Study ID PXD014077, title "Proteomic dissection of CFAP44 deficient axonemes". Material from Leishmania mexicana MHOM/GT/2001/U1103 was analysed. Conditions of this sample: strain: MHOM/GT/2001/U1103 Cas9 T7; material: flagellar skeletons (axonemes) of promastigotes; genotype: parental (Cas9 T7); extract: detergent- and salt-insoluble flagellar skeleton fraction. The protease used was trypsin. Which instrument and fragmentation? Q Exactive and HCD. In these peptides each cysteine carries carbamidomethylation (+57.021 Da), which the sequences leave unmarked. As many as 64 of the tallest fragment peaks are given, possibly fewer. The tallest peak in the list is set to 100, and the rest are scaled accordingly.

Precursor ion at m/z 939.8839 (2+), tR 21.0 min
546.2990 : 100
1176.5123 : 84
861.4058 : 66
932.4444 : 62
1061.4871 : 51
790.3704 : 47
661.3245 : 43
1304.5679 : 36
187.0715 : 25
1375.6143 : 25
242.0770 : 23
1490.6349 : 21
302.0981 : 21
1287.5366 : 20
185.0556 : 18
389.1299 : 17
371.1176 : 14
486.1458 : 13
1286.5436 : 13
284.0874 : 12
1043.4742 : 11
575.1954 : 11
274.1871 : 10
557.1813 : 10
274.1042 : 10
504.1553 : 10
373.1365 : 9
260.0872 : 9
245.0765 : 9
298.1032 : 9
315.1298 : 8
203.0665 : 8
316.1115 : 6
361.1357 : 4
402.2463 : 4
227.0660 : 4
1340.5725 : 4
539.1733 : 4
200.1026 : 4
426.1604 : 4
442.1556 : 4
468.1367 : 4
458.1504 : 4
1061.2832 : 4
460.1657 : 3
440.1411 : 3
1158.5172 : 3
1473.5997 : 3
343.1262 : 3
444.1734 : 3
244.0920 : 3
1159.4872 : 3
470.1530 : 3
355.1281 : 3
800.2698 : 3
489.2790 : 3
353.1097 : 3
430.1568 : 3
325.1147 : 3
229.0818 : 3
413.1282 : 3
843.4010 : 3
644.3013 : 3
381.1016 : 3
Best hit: DSGEDAQDEAAEDGSQVR
Match probability: 99%
Error: +1.1 ppm
Matched intensity: 92%
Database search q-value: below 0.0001
Neutral mass: 1877.753 Da
Residues the ladder does not order: D1-S2, V17-R18
Explained peaks: [(185.06, "b2-H2O"), (187.07, "int GE"), (200.10, "int AQ"), (203.07, "b2"), (227.07, "int ED-H2O"), (242.08, "b3-H2O"), (244.09, "int QD"), (245.08, "int ED"), (260.09, "b3"), (274.10, "int SGE"), (274.19, "y2"), (284.09, "int GED-H2O"), (298.10, "int EDA-H2O"), (302.10, "int GED"), (315.13, "int DAQ"), (316.11, "int EDA"), (361.14, "a4"), (371.12, "b4-H2O"), (373.14, "int QDE"), (389.13, "b4"), (402.25, "y3"), (430.16, "int DAQD"), (444.17, "int EDAQ"), (486.15, "b5-H2O"), (489.28, "y4"), (504.16, "b5"), (546.30, "y5"), (557.18, "b6-H2O"), (575.20, "b6"), (644.30, "y6-NH3"), (661.32, "y6"), (790.37, "y7"), (800.27, "b8-H2O"), (843.40, "y8-H2O"), (861.41, "y8"), (932.44, "y9"), (1043.47, "y10-H2O"), (1061.49, "y10"), (1159.49, "y11-NH3"), (1176.51, "y11"), (1287.54, "y12-NH3"), (1304.57, "y12"), (1375.61, "y13"), (1473.60, "y14-NH3"), (1490.63, "y14")]